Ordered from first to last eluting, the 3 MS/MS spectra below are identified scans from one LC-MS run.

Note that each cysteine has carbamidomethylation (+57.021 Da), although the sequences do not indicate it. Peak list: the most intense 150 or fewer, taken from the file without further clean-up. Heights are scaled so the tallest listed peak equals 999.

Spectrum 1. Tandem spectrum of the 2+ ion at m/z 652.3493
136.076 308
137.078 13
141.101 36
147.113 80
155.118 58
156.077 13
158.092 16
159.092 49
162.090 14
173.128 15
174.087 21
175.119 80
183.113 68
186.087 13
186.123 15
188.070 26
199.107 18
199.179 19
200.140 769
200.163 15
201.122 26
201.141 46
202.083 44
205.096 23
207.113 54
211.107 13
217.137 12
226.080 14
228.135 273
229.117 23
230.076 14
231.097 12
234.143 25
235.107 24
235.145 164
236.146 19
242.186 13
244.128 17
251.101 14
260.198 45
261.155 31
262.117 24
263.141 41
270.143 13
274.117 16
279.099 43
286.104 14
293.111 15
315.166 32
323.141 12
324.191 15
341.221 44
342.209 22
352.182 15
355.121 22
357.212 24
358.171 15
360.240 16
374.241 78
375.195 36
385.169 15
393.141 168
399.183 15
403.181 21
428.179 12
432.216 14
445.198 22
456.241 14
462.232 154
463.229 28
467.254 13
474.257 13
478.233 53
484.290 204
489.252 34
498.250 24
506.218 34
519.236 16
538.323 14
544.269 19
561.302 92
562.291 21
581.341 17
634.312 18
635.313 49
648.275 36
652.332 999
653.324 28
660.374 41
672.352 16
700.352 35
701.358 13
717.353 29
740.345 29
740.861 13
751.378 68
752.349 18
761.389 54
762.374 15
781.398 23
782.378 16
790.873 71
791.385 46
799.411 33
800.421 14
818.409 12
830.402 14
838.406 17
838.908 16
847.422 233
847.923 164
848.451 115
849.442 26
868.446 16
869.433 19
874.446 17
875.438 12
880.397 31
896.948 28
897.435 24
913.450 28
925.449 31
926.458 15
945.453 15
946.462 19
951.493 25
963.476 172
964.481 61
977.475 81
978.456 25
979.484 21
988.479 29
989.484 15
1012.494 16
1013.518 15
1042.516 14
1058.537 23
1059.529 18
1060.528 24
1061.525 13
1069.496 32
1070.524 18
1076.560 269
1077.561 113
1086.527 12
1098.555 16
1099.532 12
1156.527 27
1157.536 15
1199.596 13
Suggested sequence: NILDSTVVSNNK (prob. 99%)
Peak labels: 147.11 y1, 200.14 a2, 201.14 a2 iso1, 211.11 b2-NH3, 228.14 b2, 244.13 y2-NH3, 261.16 y2, 324.19 b3-NH3, 341.22 b3, 358.17 y3-NH3, 375.20 y3, 403.18 internal-DSTV, 456.24 b4, 462.23 y4, 544.27 y5-NH3, 561.30 y5, 660.37 y6, 848.45 y8, 963.48 y9, 964.48 y9 iso1, 1076.56 y10, 1077.56 y10 iso1

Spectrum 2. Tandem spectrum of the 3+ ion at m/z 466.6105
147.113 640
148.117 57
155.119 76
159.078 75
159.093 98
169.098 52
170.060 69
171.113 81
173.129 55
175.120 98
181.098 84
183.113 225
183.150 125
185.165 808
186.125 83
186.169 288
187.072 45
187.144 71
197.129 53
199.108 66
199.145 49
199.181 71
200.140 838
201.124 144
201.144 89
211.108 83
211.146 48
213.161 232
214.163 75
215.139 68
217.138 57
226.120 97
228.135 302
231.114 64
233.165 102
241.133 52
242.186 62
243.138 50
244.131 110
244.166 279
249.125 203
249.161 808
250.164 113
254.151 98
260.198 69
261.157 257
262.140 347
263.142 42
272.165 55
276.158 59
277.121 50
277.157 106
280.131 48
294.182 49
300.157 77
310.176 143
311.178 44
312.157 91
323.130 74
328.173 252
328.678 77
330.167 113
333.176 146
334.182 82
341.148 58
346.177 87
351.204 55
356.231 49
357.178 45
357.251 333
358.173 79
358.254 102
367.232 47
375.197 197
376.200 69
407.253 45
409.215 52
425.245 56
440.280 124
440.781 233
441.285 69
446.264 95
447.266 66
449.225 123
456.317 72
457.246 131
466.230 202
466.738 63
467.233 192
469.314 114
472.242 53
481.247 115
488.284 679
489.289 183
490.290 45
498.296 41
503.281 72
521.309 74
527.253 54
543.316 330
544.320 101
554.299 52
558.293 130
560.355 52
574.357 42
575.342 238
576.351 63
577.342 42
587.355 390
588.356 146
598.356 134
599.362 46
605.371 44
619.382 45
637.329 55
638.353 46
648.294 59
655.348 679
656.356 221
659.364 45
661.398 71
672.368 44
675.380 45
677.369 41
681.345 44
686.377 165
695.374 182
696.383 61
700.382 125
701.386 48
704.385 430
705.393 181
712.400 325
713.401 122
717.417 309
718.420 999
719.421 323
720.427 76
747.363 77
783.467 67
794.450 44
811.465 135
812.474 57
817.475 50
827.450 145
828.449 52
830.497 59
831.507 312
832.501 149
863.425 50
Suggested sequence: KLNLENVVLNNK (prob. 99%)
Peak labels: 147.11 y1, 148.12 y1 iso1, 242.19 b2, 244.13 y2-NH3, 261.16 y2, 294.18 y5²⁺, 356.23 b3, 357.18 internal-NLE, 358.17 y3-NH3, 375.20 y3, 376.20 y3 iso1, 469.31 b4, 488.28 y4, 489.29 y4 iso1, 490.29 y4 iso2, 587.36 y5, 588.36 y5 iso1, 598.36 b5, 599.36 b5 iso1, 695.37 b6-NH3, 696.38 b6-NH3 iso1, 712.40 b6, 713.40 b6 iso1, 794.45 b7-NH3, 811.47 b7, 812.47 b7 iso1
Looks chimeric with: VLGTILGEK, 2+, precursor 465.29. Ions: 213.16 b2, 276.16 y2, 333.18 y3, 446.26 y4, 717.42 y7, 783.47 b8, 830.50 y8

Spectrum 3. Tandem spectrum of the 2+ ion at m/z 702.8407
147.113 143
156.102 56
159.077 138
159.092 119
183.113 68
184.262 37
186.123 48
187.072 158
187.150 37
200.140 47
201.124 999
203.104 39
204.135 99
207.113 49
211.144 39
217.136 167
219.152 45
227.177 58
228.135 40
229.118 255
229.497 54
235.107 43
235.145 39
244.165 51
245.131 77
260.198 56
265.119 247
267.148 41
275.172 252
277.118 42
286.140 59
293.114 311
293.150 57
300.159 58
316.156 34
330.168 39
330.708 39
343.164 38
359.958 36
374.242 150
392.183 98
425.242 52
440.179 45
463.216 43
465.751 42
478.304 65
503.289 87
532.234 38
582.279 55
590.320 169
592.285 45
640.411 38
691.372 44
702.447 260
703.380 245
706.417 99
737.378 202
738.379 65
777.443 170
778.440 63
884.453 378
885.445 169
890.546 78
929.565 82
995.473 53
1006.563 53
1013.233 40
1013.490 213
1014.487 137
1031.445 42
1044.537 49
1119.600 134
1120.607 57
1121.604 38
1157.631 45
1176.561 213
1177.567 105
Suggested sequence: DIYEFFSEVAGK (prob. 99%)
Peak labels: 147.11 y1, 186.12 y2-H2O, 201.12 a2, 204.14 y2, 207.11 internal-FS-CO, 228.14 internal-VAG, 229.12 b2, 235.11 internal-FS, 265.12 internal-YE-CO, 275.17 y3, 277.12 internal-EF, 293.11 internal-YE, 374.24 y4, 392.18 b3, 463.22 internal-FSEV, 503.29 y5, 590.32 y6, 737.38 y7, 738.38 y7 iso1, 884.45 y8, 995.47 y9-H2O, 1013.49 y9, 1014.49 y9 iso1, 1031.45 b8, 1176.56 y10, 1177.57 y10 iso1

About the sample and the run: Experimental condition: organism: Plasmodium falciparum; strain: NF54; extract: streptavidin pull-down of biotinylated proteins; method: nanoLC-MS/MS Orbitrap Exploris 480 DDA positive mode. Digestion of the proteins employed trypsin. Precursors were fragmented using HCD.